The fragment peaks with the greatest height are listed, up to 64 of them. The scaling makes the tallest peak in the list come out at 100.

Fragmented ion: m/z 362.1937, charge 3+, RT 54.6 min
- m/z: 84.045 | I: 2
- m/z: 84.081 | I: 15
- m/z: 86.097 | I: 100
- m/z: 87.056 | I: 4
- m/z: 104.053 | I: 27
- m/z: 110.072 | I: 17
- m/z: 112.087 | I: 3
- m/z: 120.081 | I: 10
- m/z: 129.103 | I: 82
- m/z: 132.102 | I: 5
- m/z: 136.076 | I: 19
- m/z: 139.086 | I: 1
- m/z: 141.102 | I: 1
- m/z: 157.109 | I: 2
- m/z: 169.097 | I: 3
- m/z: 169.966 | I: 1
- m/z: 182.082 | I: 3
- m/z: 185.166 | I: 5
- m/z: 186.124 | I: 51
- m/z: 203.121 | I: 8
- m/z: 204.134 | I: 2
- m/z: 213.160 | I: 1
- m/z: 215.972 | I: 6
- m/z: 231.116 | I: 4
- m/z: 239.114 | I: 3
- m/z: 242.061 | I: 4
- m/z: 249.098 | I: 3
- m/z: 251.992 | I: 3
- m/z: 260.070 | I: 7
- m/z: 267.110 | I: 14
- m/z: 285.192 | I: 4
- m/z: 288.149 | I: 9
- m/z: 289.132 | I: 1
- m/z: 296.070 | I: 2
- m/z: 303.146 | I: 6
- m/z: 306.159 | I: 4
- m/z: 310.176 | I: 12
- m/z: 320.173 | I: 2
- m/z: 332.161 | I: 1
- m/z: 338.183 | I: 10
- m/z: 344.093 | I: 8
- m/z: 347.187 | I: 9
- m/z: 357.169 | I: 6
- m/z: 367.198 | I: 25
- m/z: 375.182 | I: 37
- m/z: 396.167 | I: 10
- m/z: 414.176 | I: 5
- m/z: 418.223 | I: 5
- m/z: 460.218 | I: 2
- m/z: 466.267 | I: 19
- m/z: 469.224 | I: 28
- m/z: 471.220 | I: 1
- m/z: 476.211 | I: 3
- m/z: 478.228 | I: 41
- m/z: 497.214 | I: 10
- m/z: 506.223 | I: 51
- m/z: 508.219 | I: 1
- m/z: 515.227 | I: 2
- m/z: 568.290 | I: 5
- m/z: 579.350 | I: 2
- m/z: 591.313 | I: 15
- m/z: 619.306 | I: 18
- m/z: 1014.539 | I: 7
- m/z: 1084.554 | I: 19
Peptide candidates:
- RMSMLVGKY: 99%
Elemental formula: C47H81N13O12S2
Share of listed intensity explained: 60%
Bonds covered: 7 of 8
Neutral mass: 1083.559 Da
Order not shown by the fragments: R1-M2
Ion assignments: y_1 +Y 182.082; y_2 +K 310.176; y_3 +G 367.198; y_4 +V 466.267; y_5 +L 579.350; b_2 +RM 288.149; b_3 +S 375.182; b_4 +M 506.223; b_5 +L 619.306; b_3-H2O 357.169; a_3 347.187; a_4 478.228; a_5 591.313; LV-CO internal 185.166; GK internal 186.124; LV internal 213.160; VGK internal 285.192; immonium K-NH3 84.081; immonium L/I 86.097; immonium M 104.053; immonium R-NH3 112.087; immonium Y 136.076

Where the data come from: Sample source (organism): Homo sapiens. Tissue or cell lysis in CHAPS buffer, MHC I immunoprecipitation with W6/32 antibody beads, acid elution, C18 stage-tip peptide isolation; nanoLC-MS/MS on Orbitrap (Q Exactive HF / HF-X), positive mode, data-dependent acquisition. Digestion enzyme: none used.